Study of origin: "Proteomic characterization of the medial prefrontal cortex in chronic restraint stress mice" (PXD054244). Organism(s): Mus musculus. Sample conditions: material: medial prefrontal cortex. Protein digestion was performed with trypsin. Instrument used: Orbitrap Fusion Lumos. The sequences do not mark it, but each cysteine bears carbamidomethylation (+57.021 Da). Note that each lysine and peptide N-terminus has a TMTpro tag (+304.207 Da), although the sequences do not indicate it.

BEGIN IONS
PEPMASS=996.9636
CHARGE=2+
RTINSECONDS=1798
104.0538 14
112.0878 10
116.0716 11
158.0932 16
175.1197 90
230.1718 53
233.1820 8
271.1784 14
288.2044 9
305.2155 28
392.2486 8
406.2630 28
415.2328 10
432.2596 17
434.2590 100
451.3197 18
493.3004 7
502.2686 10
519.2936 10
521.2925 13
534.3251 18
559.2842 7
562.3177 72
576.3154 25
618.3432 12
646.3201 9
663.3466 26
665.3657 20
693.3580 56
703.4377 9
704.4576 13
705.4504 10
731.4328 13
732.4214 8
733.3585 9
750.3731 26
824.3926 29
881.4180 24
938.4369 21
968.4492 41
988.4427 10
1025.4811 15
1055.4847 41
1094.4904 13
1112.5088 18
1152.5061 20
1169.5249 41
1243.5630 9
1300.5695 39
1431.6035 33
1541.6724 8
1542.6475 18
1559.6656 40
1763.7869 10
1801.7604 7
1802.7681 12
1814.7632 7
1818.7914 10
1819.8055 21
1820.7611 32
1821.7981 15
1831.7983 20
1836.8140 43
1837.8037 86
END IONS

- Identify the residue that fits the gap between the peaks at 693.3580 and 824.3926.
  The gap amounts to 131.0346; the matching residue is methionine (M) at residue mass 131.0405.

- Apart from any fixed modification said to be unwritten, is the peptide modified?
  No, none to report.

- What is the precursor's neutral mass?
  The calculation (m/z − 1.00728) × 2 returns 1991.913 Da.

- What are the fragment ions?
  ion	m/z
y1	175.12
y2	288.20
y4	432.26
y5	519.29
y6	576.32
y7	663.35
y8	750.37
y9	881.42
y10	968.45
y11	1055.48
y12	1169.52
y13	1300.57
y14	1431.60
y15	1559.67
b1	434.26
b2	562.32
b3	693.36
b4	824.39
b5	938.44
b6	1025.48
b7	1112.51
b15	1818.79
y1-NH3	158.09
y2-NH3	271.18
y4-NH3	415.23
y5-NH3	502.27
y6-NH3	559.28
y7-NH3	646.32
y8-NH3	733.36
y12-NH3	1152.51
y15-H2O	1541.67
y15-NH3	1542.65
b7-H2O	1094.49
a1	406.26
a2	534.33
a3	665.37
parent-NH3++	988.44
imm M	104.05
imm R-NH3	112.09
intact tag	305.22
b15 M+1	1819.81

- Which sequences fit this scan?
  EQMMNSSMSSGSGSLR
Confidence: very strong, 99%